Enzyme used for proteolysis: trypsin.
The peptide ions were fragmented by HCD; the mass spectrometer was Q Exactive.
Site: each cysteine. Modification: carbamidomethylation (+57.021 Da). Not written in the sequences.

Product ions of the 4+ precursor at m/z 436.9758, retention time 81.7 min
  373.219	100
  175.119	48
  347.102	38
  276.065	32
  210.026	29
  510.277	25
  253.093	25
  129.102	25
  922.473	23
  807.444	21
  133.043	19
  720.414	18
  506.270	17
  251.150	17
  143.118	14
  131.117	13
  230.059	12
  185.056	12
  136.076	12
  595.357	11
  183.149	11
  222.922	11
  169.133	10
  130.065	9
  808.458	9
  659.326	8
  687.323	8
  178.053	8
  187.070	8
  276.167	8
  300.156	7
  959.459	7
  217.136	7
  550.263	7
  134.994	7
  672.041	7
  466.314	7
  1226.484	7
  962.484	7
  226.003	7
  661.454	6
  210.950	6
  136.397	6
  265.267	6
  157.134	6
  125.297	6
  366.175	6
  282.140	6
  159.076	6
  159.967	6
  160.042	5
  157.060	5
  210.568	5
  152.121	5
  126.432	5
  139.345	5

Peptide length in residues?
Number of residues: 15.

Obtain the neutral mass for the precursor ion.
Neutral mass: 1743.874 Da; formula: (m/z − 1.00728) × 4.

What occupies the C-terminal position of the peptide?
R, that is, arginine.

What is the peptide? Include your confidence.
ICDALLHDSPLHPTR (prob. 0.99)

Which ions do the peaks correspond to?
133.043: immonium C(cam) | 175.119: y(1) | 276.167: y(2) | 300.156: int(DAL) | 347.102: int(CDA) | 366.175: int(LHD) | 373.219: y(3) | 510.277: y(4) | 720.414: y(6) | 807.444: y(7) | 922.473: y(8)

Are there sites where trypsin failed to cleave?
There are none.

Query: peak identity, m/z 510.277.
The ion observed at m/z 510.277 is y(4). It represents the last 4 residues (HPTR), charge 1+.